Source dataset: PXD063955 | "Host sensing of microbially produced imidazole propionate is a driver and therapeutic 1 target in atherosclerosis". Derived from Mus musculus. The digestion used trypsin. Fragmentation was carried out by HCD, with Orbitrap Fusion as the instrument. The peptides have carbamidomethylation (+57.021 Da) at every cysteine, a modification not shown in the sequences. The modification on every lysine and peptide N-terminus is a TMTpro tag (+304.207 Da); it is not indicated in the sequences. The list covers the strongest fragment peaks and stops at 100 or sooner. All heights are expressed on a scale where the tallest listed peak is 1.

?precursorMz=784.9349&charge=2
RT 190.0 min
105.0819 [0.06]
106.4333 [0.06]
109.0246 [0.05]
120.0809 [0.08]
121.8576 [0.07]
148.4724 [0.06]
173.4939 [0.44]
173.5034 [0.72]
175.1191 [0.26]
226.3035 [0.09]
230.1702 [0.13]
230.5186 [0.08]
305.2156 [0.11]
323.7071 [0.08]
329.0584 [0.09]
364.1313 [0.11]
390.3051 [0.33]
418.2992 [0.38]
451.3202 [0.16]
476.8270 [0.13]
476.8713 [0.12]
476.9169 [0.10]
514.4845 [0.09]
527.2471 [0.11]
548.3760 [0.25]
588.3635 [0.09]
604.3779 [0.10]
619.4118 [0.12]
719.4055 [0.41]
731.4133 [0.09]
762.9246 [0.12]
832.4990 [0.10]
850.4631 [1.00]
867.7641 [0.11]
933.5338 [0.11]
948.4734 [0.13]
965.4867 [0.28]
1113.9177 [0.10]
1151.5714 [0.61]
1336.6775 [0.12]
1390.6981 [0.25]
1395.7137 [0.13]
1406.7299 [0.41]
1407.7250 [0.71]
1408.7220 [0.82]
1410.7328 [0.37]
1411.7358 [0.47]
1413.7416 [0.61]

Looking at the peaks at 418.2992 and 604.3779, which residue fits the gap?
Gap of 186.0787 observed, consistent with residue mass 186.0793 for tryptophan (W).

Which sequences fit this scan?
LWDLTTGTTTR - secure

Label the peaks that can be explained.
y1 175.1191; y8 850.4631; y9 965.4867; y10 1151.5714; b1 418.2992; b2 604.3779; b3 719.4055; b5 933.5338; a1 390.3051; tag ion 305.2156

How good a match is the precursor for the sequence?
From the calculated m/z, 784.9338, an error of +1.4 ppm follows.